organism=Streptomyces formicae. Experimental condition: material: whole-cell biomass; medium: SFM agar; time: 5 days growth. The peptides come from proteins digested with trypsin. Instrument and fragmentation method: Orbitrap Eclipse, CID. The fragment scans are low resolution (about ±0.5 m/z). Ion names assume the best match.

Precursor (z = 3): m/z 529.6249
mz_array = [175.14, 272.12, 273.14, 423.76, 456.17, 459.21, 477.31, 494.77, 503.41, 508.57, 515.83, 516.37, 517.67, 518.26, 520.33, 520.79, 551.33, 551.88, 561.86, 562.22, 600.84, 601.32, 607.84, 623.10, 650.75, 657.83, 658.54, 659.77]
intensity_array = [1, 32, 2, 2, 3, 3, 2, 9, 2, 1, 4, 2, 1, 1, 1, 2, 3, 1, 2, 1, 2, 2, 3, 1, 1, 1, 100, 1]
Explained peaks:
mz,ion
272.12,y(2)
423.76,b(4)++
459.21,b(5)++
515.83,b(6)++
551.33,b(7)++
600.84,b(8)++
658.54,b(9)++
Hits:
1. [TMTpro]-FQHEAIAVDPR (99%)
PTMs: a TMTpro tag on the N-terminus
Elemental formula: C65[13C]7H112N18[15N]2O20
Calculated monoisotopic mass: 1585.8537 Da
Mass error: -0.5 ppm
Matched intensity: 78%
Cleavages seen: 6 of 10
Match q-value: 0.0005
Protein match: Secreted protein (KY5_6254c, A0A291QI61)
Taxon: Streptomyces formicae
Observed mass: 1585.853 Da
Order not shown by the fragments: F1-E4, P10-R11